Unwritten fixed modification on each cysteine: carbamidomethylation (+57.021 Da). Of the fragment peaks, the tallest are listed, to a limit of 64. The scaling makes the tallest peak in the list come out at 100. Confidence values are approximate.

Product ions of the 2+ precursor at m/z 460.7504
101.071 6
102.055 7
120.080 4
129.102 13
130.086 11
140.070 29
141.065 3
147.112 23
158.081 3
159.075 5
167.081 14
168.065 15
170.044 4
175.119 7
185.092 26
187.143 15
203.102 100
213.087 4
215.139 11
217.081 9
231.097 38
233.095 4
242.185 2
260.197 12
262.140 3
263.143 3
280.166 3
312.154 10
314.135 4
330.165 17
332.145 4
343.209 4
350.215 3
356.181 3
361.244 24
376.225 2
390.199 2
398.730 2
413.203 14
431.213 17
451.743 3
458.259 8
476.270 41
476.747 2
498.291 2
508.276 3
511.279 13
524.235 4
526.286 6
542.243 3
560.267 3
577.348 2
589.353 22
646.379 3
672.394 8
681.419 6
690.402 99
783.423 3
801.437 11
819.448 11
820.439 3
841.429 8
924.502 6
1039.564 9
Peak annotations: 147.112 = y1 +K; 260.197 = y2 +L; 361.244 = y3 +T; 476.270 = y4 +D; 589.353 = y5 +I; 690.402 = y6 +T; 819.448 = y7 +E; 231.097 = b2 +TE; 332.145 = b3 +T; 129.102 = y1-H2O; 130.086 = y1-NH3; 242.185 = y2-H2O; 458.259 = y4-H2O; 672.394 = y6-H2O; 801.437 = y7-H2O; 213.087 = b2-H2O; 314.135 = b3-H2O; 542.243 = b5-H2O; 203.102 = a2; 451.743 = parent-H2O++; 187.143 = TI-CO internal; 215.139 = TI internal; 217.081 = DT internal; 312.154 = TID-H2O internal; 330.165 = TID internal; 431.213 = TIDT internal; 102.055 = immonium E
Best candidate: TETIDTLK
Assignment confidence: firm
Modified residues: none | Elemental formula: C39H69N9O16 | Calculated mass: 919.4862 Da | Precursor error: +0.0 ppm | Precursor neutral mass: 919.486 Da | Residues whose order the peaks leave open: none

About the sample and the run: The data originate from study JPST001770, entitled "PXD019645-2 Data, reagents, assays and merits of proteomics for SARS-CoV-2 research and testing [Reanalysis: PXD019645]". The digest was prepared with trypsin. These spectra were measured on Orbitrap Fusion Lumos.